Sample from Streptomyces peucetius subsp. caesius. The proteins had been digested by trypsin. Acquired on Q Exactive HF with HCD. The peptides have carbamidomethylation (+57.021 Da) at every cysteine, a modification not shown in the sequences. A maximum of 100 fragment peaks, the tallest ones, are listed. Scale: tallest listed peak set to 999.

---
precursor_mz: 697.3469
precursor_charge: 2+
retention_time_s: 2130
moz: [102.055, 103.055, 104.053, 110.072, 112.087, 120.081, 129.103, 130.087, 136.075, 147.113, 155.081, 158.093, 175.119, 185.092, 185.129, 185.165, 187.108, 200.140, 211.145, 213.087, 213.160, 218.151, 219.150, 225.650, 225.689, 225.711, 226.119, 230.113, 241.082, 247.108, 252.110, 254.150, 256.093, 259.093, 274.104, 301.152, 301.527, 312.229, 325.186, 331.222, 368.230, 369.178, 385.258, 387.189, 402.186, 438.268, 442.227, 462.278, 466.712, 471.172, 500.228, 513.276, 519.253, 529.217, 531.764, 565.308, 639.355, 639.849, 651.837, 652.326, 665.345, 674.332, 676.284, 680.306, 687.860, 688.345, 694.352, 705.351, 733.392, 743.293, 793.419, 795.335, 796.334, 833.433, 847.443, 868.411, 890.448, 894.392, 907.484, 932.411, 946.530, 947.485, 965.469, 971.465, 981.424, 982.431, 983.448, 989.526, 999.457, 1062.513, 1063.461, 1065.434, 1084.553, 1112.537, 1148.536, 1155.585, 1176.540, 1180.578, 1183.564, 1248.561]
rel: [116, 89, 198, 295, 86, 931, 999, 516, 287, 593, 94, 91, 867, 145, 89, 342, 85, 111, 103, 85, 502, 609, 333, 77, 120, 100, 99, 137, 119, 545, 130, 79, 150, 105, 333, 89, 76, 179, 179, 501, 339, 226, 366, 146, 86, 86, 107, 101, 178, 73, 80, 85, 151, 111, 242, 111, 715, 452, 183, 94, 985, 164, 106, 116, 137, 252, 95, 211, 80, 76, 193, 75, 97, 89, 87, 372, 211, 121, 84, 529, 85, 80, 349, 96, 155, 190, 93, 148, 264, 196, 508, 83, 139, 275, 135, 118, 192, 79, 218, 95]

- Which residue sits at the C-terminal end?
  K (lysine).

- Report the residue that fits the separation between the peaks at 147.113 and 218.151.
  Gap: 71.038 | Match: alanine (A) | Residue mass: 71.037

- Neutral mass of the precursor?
  That works out to 1392.679 Da: (m/z − 1.00728) × 2.

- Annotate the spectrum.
  102.055: immonium E
104.053: immonium M
112.087: immonium R-NH3
129.103: y1-H2O
130.087: y1-NH3
147.113: y1
200.140: y2-H2O
218.151: y2
402.186: b6^2
462.278: y4
466.712: b7^2
665.345: parent-CH4SO^2
674.332: b5
688.345: parent-H2O^2
833.433: y7
868.411: b7-CH4SO
932.411: b7
999.457: b8-CH4SO
1063.461: b8
1112.537: b9-CH4SO
1176.540: b9

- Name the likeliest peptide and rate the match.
  M[+15.9949]REQLEEMLAK (confidence 0.99)

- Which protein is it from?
  ATP-dependent Clp protease proteolytic subunit (clpP, A0ABY6I8N9), residues 169 to 179.

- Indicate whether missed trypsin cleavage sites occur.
  The peptide has 1, after R2.

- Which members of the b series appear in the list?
  b5, b6, b7, b8 and b9.

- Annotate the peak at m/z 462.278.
  At m/z 462.278 the ion is y4, which denotes the last 4 residues (MLAK), charge 1+.